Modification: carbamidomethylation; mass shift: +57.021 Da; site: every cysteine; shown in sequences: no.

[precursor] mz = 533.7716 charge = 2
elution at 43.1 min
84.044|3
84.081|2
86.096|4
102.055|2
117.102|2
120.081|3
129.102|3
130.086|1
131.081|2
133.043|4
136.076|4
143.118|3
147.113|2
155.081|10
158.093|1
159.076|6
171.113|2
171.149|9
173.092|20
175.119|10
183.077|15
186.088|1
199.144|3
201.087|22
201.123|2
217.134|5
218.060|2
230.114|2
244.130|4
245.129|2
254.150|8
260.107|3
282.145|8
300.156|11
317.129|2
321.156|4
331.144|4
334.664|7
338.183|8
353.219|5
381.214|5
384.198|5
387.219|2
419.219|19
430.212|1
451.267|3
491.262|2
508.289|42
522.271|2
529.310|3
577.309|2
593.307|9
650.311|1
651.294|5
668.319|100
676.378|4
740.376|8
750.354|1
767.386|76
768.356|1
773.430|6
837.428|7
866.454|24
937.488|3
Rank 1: EAVVCGLYR - 0.99
Mods: only the fixed ones
Formula: C46H75N13O14S
Theoretical neutral mass: 1065.5277 Da
Error: +0.9 ppm
Cleavages seen: 8 of 8
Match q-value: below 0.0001
Protein: RCK N-terminal domain-containing protein (KIW84_063574, A0A9D4W978)
Taxon: Pisum sativum
Observed mass: 1065.529 Da
Identified fragments: 175.119 is y1; 338.183 is y2; 451.267 is y3; 508.289 is y4; 668.319 is y5; 334.664 is y5^2; 767.386 is y6; 384.198 is y6^2; 866.454 is y7; 937.488 is y8; 201.087 is b2; 300.156 is b3; 158.093 is y1-NH3; 321.156 is y2-NH3; 491.262 is y4-NH3; 651.294 is y5-NH3; 750.354 is y6-NH3; 183.077 is b2-H2O; 282.145 is b3-H2O; 381.214 is b4-H2O; 102.055 is a1; 173.092 is a2; 143.118 is internal-AV-CO; 171.113 is internal-AV; 171.149 is internal-VV-CO; 199.144 is internal-VV; 218.060 is internal-CG; 260.107 is internal-VC; 317.129 is internal-VCG; 331.144 is internal-CGL; 430.212 is internal-AVVC; 84.044 is imm E-H2O; 86.096 is imm L/I; 133.043 is imm C(cam); 136.076 is imm Y

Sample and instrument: Sample species: Lathyrus oleraceus. The sample: material: chloroplast membrane fraction; extract: sucrose gradient membrane fraction, in-gel tryptic digest. Cleavage enzyme: trypsin. Note that the instrument was Orbitrap Eclipse.